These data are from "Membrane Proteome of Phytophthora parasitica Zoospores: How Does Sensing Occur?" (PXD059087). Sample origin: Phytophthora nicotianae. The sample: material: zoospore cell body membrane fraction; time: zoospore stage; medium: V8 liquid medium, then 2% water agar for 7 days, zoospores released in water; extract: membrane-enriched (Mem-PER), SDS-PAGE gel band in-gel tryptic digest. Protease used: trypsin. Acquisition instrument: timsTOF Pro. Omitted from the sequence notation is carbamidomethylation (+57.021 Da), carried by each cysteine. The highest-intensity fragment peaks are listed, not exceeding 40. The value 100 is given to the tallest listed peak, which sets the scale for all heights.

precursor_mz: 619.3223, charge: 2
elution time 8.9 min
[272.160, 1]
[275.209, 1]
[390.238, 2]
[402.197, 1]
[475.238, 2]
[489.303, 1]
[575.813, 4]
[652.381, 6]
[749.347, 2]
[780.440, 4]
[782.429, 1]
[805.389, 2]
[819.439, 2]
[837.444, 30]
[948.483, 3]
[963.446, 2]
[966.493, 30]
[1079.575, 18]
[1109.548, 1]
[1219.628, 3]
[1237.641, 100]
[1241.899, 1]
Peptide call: SAIEGQYVDKK [secure, 99%]
Formula: C54H88N14O19
Calculated mass: 1236.6350 Da
Precursor mass error: -4.0 ppm
Matched intensity: 93%
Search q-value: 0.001
Protein's organism: Phytophthora nicotianae
Marked peaks:
272.16,b3
275.21,y2
390.24,y3
475.24,y8-NH3++
489.30,y4
575.81,y10++
749.35,b7
780.44,y6
819.44,y7-H2O
837.44,y7
948.48,y8-H2O
963.45,b9
966.49,y8
1079.58,y9
1237.64,precursor